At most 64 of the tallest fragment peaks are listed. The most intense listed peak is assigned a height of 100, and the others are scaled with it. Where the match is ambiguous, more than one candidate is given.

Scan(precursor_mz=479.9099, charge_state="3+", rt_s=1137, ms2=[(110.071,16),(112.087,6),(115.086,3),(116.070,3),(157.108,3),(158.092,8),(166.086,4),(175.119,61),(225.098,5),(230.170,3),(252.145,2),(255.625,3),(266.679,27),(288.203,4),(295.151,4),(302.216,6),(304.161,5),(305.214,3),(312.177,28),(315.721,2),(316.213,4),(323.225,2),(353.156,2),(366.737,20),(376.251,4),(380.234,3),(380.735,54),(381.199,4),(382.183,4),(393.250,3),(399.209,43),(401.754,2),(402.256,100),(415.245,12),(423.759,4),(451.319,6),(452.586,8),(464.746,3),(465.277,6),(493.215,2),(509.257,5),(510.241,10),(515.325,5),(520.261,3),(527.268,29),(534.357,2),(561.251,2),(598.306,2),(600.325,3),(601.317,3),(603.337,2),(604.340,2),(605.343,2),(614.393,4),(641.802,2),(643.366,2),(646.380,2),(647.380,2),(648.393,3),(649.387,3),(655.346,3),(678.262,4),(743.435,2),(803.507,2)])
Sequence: [TMTpro]-ARVEC[Trioxidation]QSHR - 90%
Modified residues: a TMTpro tag on the N-terminus and trioxidation on C5; Molecular formula: C50[13C]7H97N19[15N]2O20S; Theoretical neutral mass: 1436.7115 Da; Mass error: -2.5 ppm; Intensity explained: 58%; Bonds covered: 8 of 8
Fragment annotation: 175.119 (y1), 380.735 (b4^2+), 399.209 (y3), 527.268 (y4), 312.177 (y2), 266.679 (b2^2+), 110.071 (immonium H), 510.241 (y4-17), 158.092 (y1-17), 112.087 (immonium R-17), 509.257 (y4-18), 225.098 (SH internal), 515.325 (b2-17), 316.213 (b3^2+), 381.199 (y3-18), 678.262 (y5), 295.151 (y2-17), 382.183 (y3-17), 376.251 (b1), 614.393 (b3-17), 305.214 (cleaved tag), 255.625 (y4-17^2+), 520.261 (b6^2+), 157.108 (y1-18), 743.435 (b4-17), 353.156 (QSH internal)

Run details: The specimen is from Homo sapiens. Digest: trypsin. These are HCD spectra acquired on Orbitrap Exploris 480.